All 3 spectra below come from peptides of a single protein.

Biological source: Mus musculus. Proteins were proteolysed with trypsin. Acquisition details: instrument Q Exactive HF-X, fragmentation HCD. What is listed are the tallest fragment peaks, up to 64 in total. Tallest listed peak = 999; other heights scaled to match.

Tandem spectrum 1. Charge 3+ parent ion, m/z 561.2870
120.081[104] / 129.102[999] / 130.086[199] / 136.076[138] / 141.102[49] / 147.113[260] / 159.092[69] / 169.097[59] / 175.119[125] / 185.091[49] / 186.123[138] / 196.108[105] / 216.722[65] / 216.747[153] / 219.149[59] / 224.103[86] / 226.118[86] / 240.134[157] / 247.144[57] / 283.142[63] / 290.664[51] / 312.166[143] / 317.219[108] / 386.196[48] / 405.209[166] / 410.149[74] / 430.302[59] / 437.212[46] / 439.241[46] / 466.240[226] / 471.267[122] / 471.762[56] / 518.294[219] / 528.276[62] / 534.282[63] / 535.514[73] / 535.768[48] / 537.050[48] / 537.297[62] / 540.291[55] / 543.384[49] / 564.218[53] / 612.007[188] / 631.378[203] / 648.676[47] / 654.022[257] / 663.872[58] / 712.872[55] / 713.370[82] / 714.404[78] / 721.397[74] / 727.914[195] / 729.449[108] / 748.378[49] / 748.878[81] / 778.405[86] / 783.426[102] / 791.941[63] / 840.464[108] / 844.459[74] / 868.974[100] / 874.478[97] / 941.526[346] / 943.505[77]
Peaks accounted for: 175.119 (y(1) +R), 405.209 (y(3) +TE), 518.294 (y(4) +L), 631.378 (y(5) +L), 778.405 (y(6) +M(ox)), 535.768 (y(8)++ +EY), 240.134 (b(2)-H2O), 136.076 (Imm-Y)
Best hit: KEKEPEYM(ox)LLTER (99%)

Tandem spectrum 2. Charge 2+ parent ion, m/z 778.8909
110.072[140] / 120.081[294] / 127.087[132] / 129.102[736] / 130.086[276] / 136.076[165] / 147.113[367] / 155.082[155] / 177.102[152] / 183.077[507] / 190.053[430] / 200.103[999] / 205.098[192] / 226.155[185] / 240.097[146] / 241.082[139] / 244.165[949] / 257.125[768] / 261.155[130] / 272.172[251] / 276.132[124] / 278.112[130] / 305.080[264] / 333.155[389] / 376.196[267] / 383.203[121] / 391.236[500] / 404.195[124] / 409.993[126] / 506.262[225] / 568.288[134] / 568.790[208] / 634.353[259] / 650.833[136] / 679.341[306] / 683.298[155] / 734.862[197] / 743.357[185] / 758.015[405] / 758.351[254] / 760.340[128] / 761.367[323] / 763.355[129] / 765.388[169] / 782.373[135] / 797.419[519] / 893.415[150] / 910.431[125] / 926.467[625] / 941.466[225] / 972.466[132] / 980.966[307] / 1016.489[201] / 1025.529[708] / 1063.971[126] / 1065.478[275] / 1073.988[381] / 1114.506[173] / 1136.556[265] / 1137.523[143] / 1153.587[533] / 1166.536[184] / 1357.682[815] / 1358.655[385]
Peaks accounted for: 147.113 (y(1) +K), 244.165 (y(2) +P), 391.236 (y(3) +F), 506.262 (y(4) +D), 634.353 (y(5) +K), 797.419 (y(6) +Y), 926.467 (y(7) +E), 1025.529 (y(8) +V), 1153.587 (y(9) +Q), 650.833 (y(10)++ +F), 1357.682 (y(11) +G), 679.341 (y(11)++), 200.103 (b(2) +AQ), 257.125 (b(3) +G), 404.195 (b(4) +F), 1166.536 (b(10)), 129.102 (y(1)-H2O), 130.086 (y(1)-NH3), 226.155 (y(2)-H2O), 1136.556 (y(9)-NH3), 568.288 (y(9)-H2O++), 568.790 (y(9)-NH3++), 734.862 (y(12)-NH3++), 183.077 (b(2)-NH3), 240.097 (b(3)-NH3), 376.196 (a(4)), 177.102 (internal-GF-CO), 205.098 (internal-GF), 276.132 (internal-FQ), 333.155 (internal-QGF), 120.081 (Imm-F), 136.076 (Imm-Y)
Best hit: AQGFQVEYKDFPK (99%)

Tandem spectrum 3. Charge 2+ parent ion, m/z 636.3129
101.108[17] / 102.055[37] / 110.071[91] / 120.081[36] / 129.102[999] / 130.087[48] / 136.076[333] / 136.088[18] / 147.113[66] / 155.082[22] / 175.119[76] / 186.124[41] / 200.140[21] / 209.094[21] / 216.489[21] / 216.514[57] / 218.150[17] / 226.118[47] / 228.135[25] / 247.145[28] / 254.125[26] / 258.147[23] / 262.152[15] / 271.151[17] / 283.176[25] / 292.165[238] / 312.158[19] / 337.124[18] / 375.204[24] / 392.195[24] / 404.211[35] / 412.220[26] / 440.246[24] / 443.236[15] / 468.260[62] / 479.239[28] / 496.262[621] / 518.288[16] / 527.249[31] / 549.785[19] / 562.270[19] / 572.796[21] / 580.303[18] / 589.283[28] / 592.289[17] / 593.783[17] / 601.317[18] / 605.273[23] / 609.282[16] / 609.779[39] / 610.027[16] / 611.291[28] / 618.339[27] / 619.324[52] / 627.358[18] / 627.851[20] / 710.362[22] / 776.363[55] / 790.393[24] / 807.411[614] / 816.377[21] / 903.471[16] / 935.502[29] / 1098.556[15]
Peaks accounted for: 175.119 (y(1) +R), 262.152 (y(2) +S), 496.262 (y(4) +PH), 611.291 (y(5) +D), 710.362 (y(6) +V), 807.411 (y(7) +P), 404.211 (y(7)++), 935.502 (y(8) +K), 468.260 (y(8)++), 1098.556 (y(9) +Y), 549.785 (y(9)++), 337.124 (b(2) +(ac)-MY), 562.270 (b(4) +KP), 776.363 (b(6) +VD), 479.239 (y(4)-NH3), 790.393 (y(7)-NH3), 292.165 (internal-YK), 312.158 (internal-PVD), 101.108 (Imm-K), 110.071 (Imm-H), 136.076 (Imm-Y)
Best hit: (ac)-MYKPVDPHSR (99%)

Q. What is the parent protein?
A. Double-stranded RNA-binding protein Staufen homolog 1 (Stau1, Q9Z108).

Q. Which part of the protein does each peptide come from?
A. MYKPVDPHSR (1-10), KEKEPEYMLLTER (209-221), AQGFQVEYKDFPK (409-421).

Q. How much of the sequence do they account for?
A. 7% of the sequence (36 out of 487 residues).